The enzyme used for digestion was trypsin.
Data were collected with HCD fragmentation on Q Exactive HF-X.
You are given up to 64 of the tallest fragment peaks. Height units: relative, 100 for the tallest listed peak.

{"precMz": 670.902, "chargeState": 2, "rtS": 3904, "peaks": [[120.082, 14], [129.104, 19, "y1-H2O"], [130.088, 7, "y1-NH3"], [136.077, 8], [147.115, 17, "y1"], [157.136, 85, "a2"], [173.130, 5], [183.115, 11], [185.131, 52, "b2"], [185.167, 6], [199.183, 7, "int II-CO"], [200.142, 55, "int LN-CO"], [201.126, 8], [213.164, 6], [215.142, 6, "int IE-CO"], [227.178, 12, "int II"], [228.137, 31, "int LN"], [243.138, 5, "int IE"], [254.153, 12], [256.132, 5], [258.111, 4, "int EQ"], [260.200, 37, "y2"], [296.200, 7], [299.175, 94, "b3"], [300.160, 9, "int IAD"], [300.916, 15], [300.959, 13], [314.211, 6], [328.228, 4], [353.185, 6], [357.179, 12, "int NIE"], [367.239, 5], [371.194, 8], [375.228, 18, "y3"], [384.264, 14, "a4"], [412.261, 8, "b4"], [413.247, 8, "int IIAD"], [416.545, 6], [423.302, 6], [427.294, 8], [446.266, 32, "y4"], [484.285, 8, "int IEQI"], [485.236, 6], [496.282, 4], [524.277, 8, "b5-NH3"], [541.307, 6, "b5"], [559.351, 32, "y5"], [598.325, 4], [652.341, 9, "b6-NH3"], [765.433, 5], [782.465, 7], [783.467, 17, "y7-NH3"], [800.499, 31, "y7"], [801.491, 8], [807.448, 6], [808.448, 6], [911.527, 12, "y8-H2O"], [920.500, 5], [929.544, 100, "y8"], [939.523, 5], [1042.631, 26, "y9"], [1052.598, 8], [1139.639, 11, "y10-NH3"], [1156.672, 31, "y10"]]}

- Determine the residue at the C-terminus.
  That is lysine (K).

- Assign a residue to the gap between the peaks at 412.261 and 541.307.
  Observed 129.046, residue mass 129.043, matched to glutamate (E).

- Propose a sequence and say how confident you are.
  1) ALNIEQIIADLK, probability 0.99